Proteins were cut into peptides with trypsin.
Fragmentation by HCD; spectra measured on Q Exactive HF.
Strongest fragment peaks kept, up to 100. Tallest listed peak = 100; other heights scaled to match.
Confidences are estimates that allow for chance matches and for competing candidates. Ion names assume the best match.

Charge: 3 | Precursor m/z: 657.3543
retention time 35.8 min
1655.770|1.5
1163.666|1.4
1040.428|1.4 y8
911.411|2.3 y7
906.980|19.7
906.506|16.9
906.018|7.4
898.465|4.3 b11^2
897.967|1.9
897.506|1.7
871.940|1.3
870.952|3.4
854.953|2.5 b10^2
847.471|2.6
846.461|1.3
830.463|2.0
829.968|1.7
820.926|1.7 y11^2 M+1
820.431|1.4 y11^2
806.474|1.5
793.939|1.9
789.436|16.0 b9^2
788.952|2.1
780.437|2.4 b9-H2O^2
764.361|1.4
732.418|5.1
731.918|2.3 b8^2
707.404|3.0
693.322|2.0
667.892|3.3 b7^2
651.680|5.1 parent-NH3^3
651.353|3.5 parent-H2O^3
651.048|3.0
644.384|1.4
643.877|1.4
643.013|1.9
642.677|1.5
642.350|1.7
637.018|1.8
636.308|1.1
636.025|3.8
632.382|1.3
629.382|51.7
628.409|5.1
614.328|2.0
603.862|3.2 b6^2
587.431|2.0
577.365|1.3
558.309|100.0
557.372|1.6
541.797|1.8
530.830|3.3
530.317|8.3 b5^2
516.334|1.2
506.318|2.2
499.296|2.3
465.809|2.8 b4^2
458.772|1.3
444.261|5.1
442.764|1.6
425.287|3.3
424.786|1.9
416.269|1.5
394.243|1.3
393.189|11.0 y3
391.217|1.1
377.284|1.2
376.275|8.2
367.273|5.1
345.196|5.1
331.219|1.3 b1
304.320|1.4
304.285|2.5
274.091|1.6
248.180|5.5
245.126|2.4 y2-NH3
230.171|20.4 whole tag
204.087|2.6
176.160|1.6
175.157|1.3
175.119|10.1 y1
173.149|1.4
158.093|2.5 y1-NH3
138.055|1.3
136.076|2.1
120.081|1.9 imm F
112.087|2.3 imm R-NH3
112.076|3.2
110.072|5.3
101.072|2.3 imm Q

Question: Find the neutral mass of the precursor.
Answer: 1969.041 Da [(m/z − 1.00728) × 3].

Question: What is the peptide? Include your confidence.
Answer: [+229.1629]-TLK[+229.1629]EEFQQDMSR, 0.99

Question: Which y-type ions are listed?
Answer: y1, y3, y7, y8 and y11.

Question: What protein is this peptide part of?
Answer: LARGE xylosyl- and glucuronyltransferase 1 (Large1, A0A0G2K618), residues 729 to 740.